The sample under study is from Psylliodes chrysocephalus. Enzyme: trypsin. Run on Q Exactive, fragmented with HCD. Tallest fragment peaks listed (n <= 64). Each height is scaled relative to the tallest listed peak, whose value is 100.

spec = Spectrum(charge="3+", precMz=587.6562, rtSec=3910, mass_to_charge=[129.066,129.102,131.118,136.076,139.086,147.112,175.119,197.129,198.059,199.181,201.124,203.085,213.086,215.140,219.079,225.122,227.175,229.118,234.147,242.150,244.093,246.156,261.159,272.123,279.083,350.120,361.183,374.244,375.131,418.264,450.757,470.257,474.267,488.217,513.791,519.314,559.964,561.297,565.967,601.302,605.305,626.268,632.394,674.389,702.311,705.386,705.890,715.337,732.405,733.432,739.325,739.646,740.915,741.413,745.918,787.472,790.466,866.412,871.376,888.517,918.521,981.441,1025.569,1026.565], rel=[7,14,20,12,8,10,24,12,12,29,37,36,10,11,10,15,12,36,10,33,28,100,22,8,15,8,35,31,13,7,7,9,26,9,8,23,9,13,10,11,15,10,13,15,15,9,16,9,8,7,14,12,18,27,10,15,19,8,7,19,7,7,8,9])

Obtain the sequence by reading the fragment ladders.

At charge 3+, a precursor m/z of 587.6562 gives a neutral mass of 1759.947 Da.

The y-ion series, read from the C-terminus, with a start of 19.018 (water plus a proton):
y1 147.112: +128.094 = K
y2 234.147: +87.035 = S
y4 418.264: +184.117 = a mass that would fit A + L/I
y5 519.314: +101.050 = T
y6 632.394: +113.080 = L/I
y7 733.432: +101.038 = T
y8 790.466: +57.034 = G
y9 918.521: +128.055 = Q
MH+ minus the last y ion: 842.43 = an unassigned stretch

From the N-terminus, the b series, with one proton (1.007) as its origin:
b2 227.175: +226.168 = perhaps L/I + L/I
b4 470.257: +243.082 = a mass that would fit D + Q, or E + N, or G + W
b5 601.302: +131.045 = M

From b 601.302, y 918.521 and the neutral mass: 242.14 = a mass that would fit E + L/I, or K + N

Sequence with mass gaps: (226.168 Da)(243.082 Da)M(242.14 Da)QGTLT(184.117 Da)SK. L is written for L/I.

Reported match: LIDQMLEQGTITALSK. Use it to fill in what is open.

226.168 Da is LI, whose residues add up to 226.168.
243.082 Da is DQ, whose residues add up to 243.086.
242.14 Da is LE, whose residues add up to 242.127.
184.117 Da is AL, whose residues add up to 184.121.
Peptide mass: 1759.939 Da (calculated).

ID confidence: 0.99
Ions assigned: y1-H2O at 129.10; y1 at 147.11; a2 at 199.18; y4-NH3++ at 201.12; b2 at 227.18; y2 at 234.15; y4 at 418.26; y9-H2O++ at 450.76; b4 at 470.26; y5 at 519.31; b5 at 601.30; y6 at 632.39; y7 at 733.43; y8 at 790.47; y9 at 918.52
Probably mixed in: MM[Oxidation]AAELAHTLLSLGER/3 at m/z 586.97, with y1 at 175.12; b2 at 279.08; b3 at 350.12; y3 at 361.18; y4 at 474.27; y5 at 561.30; b8 at 871.38; y8 at 888.52; y9 at 1025.57